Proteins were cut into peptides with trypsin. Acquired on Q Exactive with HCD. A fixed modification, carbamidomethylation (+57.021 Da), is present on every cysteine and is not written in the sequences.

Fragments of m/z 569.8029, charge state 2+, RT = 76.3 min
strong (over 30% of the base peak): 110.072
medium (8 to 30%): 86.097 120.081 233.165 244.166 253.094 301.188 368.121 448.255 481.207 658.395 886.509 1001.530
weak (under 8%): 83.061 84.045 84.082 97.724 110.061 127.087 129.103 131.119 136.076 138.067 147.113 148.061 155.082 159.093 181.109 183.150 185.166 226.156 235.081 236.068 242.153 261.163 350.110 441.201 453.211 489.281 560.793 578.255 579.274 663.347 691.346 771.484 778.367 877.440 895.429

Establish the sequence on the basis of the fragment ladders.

Precursor record: m/z 569.8029 | charge 2+ | neutral mass 1137.591 Da.

y ions read from the C-terminal end; the starting point is water plus a proton (19.018):
y1 147.113: +128.095 = K
y2 244.166: +97.053 = P
y3 301.188: +57.022 = G
y4 448.255: +147.067 = F
y6 658.395: +210.140 = a gap (could be L/I + P, in either order)
y7 771.484: +113.089 = L/I
y8 886.509: +115.025 = D
y9 1001.530: +115.021 = D
Beyond the last y ion, up to the whole peptide (MH+): 137.07 = H

b series from the N-terminal end, starting value H+ (1.007):
b2 253.094: +252.087 = a gap (could be D + H, in either order)
b3 368.121: +115.027 = D
b4 481.207: +113.086 = L/I
b5 578.255: +97.048 = P
b6 691.346: +113.091 = L/I
b8 895.429: +204.083 = a gap (could be F + G, in either order)
Delta mass, final b ion to full peptide (MH+ minus water): 225.16 = a gap (could be K + P, in either order)

This spectrum was matched to HDDLPLFGPK, which has a computed mass of 1137.582 Da. Caveat: nothing in these steps tells L from I.

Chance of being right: 0.99
Identified fragments:
- 84.08: imm K-NH3
- 86.10: imm L/I
- 110.07: imm H
- 120.08: imm F
- 127.09: int(GP-CO)
- 129.10: y1-H2O+
- 147.11: y1+
- 155.08: int(GP)
- 226.16: y2-H2O+
- 233.17: int(LF-CO)
- 235.08: b2-H2O+
- 244.17: y2+
- 253.09: b2+
- 261.16: int(LF)
- 301.19: y3+
- 350.11: b3-H2O+
- 368.12: b3+
- 441.20: int(DDLP)
- 448.26: y4+
- 453.21: a4+
- 481.21: b4+
- 560.79: precursor-H2O++
- 578.26: b5+
- 658.40: y6+
- 663.35: a6+
- 691.35: b6+
- 771.48: y7+
- 886.51: y8+
- 895.43: b8+
- 1001.53: y9+